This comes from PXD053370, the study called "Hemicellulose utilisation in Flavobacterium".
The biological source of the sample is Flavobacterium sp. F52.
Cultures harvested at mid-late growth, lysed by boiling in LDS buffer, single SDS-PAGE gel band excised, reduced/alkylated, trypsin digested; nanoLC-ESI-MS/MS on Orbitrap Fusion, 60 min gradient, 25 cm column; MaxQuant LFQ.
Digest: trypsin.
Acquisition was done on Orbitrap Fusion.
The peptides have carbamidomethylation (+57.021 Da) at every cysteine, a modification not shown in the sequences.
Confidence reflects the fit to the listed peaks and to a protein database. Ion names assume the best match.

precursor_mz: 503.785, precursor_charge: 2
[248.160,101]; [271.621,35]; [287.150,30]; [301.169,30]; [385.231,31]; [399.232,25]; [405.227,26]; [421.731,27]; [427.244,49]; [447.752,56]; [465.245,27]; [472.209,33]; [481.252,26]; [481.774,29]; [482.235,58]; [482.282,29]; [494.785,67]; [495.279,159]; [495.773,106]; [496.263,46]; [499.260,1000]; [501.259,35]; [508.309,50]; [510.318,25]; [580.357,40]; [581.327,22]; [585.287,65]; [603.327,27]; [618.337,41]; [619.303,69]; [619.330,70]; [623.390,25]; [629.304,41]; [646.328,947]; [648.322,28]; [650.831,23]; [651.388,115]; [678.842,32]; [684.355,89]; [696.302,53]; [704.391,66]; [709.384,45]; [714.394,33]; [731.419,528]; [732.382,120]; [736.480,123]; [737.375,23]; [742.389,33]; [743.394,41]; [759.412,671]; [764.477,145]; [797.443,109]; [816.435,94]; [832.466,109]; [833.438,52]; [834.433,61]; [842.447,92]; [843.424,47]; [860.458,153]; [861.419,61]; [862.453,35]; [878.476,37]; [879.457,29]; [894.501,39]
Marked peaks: 248.16 is y2; 508.31 is y4; 737.38 is y6; 499.26 is b4; 646.33 is b5; 759.41 is b6; 860.46 is b7; 833.44 is y7-NH3; 481.25 is b4-H2O; 482.24 is b4-NH3; 629.30 is b5-NH3; 742.39 is b6-NH3; 842.45 is b7-H2O; 421.73 is b7-H2O++; 618.34 is a5; 731.42 is a6; 832.47 is a7; 494.79 is prec-H2O++
Candidates: {"RLNDFLTK": 0.98}
Modifications: none; Formula: C45H75N13O13; Share of listed intensity explained: 62%; Cleavages seen: 5 of 7; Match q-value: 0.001; Neutral mass: 1005.555 Da; Order not fixed by the main ion series: R1-L2, N3-D4